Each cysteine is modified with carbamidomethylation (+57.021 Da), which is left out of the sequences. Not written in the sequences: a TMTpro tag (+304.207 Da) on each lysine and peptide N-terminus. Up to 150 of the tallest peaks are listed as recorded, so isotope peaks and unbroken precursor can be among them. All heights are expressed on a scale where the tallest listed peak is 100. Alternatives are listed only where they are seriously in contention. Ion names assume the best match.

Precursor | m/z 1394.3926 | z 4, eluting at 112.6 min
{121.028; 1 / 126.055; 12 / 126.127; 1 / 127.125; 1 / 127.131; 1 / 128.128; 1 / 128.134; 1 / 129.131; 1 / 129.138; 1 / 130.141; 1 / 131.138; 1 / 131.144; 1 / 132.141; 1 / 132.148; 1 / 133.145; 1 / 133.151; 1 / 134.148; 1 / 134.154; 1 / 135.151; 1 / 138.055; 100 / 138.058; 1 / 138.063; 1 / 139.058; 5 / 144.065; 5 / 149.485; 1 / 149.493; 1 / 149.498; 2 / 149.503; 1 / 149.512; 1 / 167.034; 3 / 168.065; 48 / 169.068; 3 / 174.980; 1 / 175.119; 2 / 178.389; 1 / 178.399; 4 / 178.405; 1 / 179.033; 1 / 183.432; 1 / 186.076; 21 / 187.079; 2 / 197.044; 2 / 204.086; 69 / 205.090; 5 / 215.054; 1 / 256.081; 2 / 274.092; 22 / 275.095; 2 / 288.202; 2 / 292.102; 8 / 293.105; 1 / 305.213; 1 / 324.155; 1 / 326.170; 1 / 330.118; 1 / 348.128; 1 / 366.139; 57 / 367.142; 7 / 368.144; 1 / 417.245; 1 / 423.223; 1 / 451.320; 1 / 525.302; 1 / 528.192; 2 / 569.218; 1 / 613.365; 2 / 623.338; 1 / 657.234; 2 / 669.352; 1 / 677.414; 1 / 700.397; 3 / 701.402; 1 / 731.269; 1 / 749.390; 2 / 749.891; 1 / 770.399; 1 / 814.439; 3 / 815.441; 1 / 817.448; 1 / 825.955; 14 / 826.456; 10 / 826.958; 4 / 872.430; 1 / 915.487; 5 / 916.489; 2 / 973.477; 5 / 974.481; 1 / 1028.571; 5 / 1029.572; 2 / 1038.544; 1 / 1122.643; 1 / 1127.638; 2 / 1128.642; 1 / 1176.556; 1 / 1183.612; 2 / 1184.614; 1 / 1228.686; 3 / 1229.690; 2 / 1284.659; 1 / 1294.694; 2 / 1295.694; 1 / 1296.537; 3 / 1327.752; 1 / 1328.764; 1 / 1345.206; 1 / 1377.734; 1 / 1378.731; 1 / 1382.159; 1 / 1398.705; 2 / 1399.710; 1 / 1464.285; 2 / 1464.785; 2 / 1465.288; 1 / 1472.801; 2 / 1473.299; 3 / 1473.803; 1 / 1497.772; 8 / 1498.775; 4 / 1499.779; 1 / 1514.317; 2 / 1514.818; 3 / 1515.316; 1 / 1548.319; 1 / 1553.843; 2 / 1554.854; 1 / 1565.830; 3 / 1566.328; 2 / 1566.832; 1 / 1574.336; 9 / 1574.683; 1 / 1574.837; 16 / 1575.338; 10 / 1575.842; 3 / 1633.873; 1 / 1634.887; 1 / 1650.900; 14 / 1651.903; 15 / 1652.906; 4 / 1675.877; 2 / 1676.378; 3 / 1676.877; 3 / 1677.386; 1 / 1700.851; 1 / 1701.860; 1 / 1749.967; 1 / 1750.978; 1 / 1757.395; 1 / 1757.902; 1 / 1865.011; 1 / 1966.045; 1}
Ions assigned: 175.119 (y1 +R), 288.202 (y2 +L), 417.245 (y3 +E), 613.365 (y5 +PV), 700.397 (y6 +S), 814.439 (y7 +N), 915.487 (y8 +T), 1028.571 (y9 +L), 1127.638 (y10 +V), 1228.686 (y11 +T), 1327.752 (y12 +V), 1553.843 (y14 +PE), 1650.900 (y15 +P), 825.955 (y15++), 770.399 (b4), 1294.694 (b9), 138.055 (oxonium HexNAc fragment), 144.065 (oxonium HexNAc fragment), 168.065 (oxonium HexNAc-2H2O), 186.076 (oxonium HexNAc-H2O), 204.086 (oxonium HexNAc), 366.139 (oxonium HexHexNAc), 528.192 (oxonium Hex2HexNAc), 1472.801 (Y0++), 1574.336 (Y1++), 1675.877 (Y2++), 324.155 (int(PPE)), 326.170 (int(PEV)), 423.223 (int(VPPE)), 525.302 (int(PITNV)), 623.338 (int(PPEVTV)), 305.213 (cleaved tag), 126.127 (reporter), 127.125 (reporter), 127.131 (reporter), 128.128 (reporter), 128.134 (reporter), 129.131 (reporter), 129.138 (reporter), 130.141 (reporter), 131.138 (reporter), 131.144 (reporter), 132.141 (reporter), 132.148 (reporter), 133.145 (reporter), 133.151 (reporter), 134.148 (reporter), 134.154 (reporter), 135.151 (reporter), 139.058 (oxonium HexNAc fragment 13C), 169.068 (oxonium HexNAc-2H2O 13C), 187.079 (oxonium HexNAc-H2O 13C), 205.090 (oxonium HexNAc 13C), 367.142 (oxonium HexHexNAc 13C), 368.144 (oxonium HexHexNAc 13C2), 701.402 (y6 13C), 815.441 (y7 13C), 826.456 (y15++ 13C), 826.958 (y15++ 13C2), 916.489 (y8 13C), 1029.572 (y9 13C), 1128.642 (y10 13C), 1229.690 (y11 13C), 1295.694 (b9 13C), 1328.764 (y12 13C), 1473.299 (Y0++ 13C), 1473.803 (Y0++ 13C2), 1554.854 (y14 13C), 1574.837 (Y1++ 13C), 1575.338 (Y1++ 13C2), 1575.842 (Y1++ 13C3), 1651.903 (y15 13C), 1652.906 (y15 13C2), 1676.378 (Y2++ 13C), 1676.877 (Y2++ 13C2), 1677.386 (Y2++ 13C3)
What it could be: {"SNYTPITNVPPEVTVLTNSPVELR carrying about 2629 Da of N-glycan of unsettled composition, taking the precursor as the M+1 isotope peak": "90%"}

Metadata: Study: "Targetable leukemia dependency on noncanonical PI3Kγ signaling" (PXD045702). Sample origin: Homo sapiens. The sample: extract: phosphopeptide enrichment (Fe-NTA). Enzyme: trypsin. How were the spectra acquired? On Orbitrap Fusion Lumos, using HCD.